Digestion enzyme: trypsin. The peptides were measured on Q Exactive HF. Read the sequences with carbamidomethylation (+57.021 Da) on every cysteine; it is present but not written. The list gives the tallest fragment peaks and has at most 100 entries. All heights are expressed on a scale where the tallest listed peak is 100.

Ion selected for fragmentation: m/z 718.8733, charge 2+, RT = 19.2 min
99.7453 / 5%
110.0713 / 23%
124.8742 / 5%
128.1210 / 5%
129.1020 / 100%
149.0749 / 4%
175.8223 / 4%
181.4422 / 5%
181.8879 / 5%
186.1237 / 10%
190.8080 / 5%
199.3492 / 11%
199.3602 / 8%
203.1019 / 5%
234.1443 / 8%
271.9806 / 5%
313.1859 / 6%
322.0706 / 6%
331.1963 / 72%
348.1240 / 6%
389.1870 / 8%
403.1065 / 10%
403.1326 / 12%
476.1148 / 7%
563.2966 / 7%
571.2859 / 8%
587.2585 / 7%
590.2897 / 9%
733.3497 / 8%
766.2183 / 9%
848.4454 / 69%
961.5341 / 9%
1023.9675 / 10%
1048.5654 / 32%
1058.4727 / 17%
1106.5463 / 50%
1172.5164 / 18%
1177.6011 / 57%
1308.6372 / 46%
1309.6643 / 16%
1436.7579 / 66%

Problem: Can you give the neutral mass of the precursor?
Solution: A neutral mass of 1435.732 Da follows from (m/z − 1.00728) × 2.

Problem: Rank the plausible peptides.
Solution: KMESLGSTSGKPSK
Probability: 99%

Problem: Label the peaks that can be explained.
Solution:
- 234.1443: y2
- 331.1963: y3
- 848.4454: y9
- 961.5341: y10
- 1048.5654: y11
- 1177.6011: y12
- 1308.6372: y13
- 389.1870: b3
- 733.3497: b7
- 1106.5463: b11
- 129.1020: y1-H2O
- 313.1859: y3-H2O
- 571.2859: b5-H2O
- 186.1237: GK internal
- 348.1240: MES internal

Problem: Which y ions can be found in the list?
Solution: y2, y3, y9, y10, y11, y12 and y13.

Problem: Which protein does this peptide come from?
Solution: Peptidyl-prolyl cis-trans isomerase (Q26565), residues 138 to 151.